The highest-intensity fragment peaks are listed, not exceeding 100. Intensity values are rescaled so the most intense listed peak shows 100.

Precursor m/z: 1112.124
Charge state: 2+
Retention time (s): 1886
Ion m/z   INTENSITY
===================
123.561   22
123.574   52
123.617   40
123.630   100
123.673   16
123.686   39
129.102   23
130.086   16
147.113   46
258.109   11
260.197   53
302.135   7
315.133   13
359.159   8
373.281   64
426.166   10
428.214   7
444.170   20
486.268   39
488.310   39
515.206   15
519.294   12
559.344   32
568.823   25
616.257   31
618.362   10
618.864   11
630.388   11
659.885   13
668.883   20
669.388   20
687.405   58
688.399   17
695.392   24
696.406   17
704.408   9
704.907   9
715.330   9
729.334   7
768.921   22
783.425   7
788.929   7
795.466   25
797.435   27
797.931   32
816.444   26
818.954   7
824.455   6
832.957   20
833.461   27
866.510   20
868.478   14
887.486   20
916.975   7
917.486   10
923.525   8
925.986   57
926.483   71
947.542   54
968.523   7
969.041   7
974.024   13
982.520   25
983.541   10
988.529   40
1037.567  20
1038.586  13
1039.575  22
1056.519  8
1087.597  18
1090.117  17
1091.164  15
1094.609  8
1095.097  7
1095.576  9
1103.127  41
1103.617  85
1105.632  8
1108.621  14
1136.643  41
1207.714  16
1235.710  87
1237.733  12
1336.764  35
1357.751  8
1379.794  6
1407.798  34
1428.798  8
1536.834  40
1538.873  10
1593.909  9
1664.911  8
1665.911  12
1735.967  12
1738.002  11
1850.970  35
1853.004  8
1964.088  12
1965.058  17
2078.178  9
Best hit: LTDRPIVAGNVVTAEGAADLIK (confidence 99%)
Modifications: none; Elemental formula: C97H167N27O32; Bond coverage: 18 of 21; Protein's organism: Akkermansia muciniphila
Peaks accounted for: 147.113 = y1+ | 260.197 = y2+ | 373.281 = y3+ | 488.310 = y4+ | 559.344 = y5+ | 630.388 = y6+ | 687.405 = y7+ | 816.444 = y8+ | 887.486 = y9+ | 988.529 = y10+ | 1087.597 = y11+ | 1357.751 = y14+ | 1738.002 = y18+ | 947.542 = y19++ | 486.268 = b4+ | 696.406 = b6+ | 795.466 = b7+ | 866.510 = b8+ | 923.525 = b9+ | 1037.567 = b10+ | 1136.643 = b11+ | 568.823 = b11++ | 1235.710 = b12+ | 618.362 = b12++ | 1336.764 = b13+ | 668.883 = b13++ | 1407.798 = b14+ | 704.408 = b14++ | 1536.834 = b15+ | 768.921 = b15++ | 797.435 = b16++ | 1664.911 = b17+ | 832.957 = b17++ | 1735.967 = b18+ | 868.478 = b18++ | 1850.970 = b19+ | 925.986 = b19++ | 982.520 = b20++ | 129.102 = y1-H2O+ | 130.086 = y1-NH3+ | 669.388 = y7-H2O+ | 659.885 = b13-H2O++ | 695.392 = b14-H2O++ | 788.929 = b16-NH3++ | 824.455 = b17-NH3++ | 916.975 = b19-H2O++ | 917.486 = b19-NH3++ | 974.024 = b20-NH3++ | 1207.714 = a12+ | 1379.794 = a14+ | 1103.127 = parent-H2O++ | 1103.617 = parent-NH3++ | 258.109 = internal-AEG | 302.135 = internal-TAE | 315.133 = internal-GAAD | 359.159 = internal-TAEG | 618.864 = b12++ iso1 | 704.907 = b14++ iso1 | 797.931 = b16++ iso1 | 833.461 = b17++ iso1 | 926.483 = b19++ iso1 | 1665.911 = b17+ iso1

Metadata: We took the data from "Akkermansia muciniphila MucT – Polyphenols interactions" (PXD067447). Species sampled: Akkermansia muciniphila ATCC BAA-835. Conditions of this sample: strain: MucT (ATCC BAA-835); material: cells; medium: basal medium; treatment: vehicle control; time: 12 h. Enzymatic digestion was performed using trypsin. Measured on Orbitrap Exploris 480 (HCD).